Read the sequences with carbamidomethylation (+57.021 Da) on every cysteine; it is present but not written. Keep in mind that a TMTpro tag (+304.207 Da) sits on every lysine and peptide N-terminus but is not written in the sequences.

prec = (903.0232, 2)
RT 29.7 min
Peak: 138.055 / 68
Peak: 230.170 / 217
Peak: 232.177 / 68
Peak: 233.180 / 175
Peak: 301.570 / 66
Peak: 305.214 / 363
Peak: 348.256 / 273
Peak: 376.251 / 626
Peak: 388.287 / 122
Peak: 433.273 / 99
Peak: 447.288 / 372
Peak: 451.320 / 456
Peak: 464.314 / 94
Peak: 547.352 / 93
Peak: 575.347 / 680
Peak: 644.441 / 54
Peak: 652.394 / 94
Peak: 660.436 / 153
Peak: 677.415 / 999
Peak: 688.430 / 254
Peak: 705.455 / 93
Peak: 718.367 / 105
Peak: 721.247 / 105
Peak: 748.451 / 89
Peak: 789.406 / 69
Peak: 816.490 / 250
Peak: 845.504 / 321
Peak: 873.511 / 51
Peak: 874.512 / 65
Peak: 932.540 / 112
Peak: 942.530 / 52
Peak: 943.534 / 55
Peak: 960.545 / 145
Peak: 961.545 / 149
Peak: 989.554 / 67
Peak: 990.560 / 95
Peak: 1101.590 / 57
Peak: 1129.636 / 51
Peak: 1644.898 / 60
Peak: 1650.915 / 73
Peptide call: AAQLQGSPAPEK (prob. 99%)
Molecular formula: C67[13C]14H135N17[15N]4O24
Monoisotopic mass: 1804.0340 Da
Precursor error: -1.2 ppm
Intensity explained: 75%
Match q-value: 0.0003
Protein's organism: Rattus norvegicus
Measured neutral mass: 1804.032 Da
Fragment annotation: 305.214 tag ion, 348.256 a1, 376.251 b1, 447.288 b2, 451.320 y1, 547.352 a3, 575.347 b3, 660.436 a4, 677.415 y3, 688.430 b4, 748.451 y4, 816.490 b5, 845.504 y5, 873.511 b6, 932.540 y6, 942.530 b7-H2O, 943.534 b7-H2O 13C, 960.545 b7, 961.545 b7 13C, 989.554 y7

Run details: This one is from Rattus norvegicus. Experimental condition: material: whole brain. Digestion was done with trypsin. These are HCD spectra acquired on Orbitrap Fusion.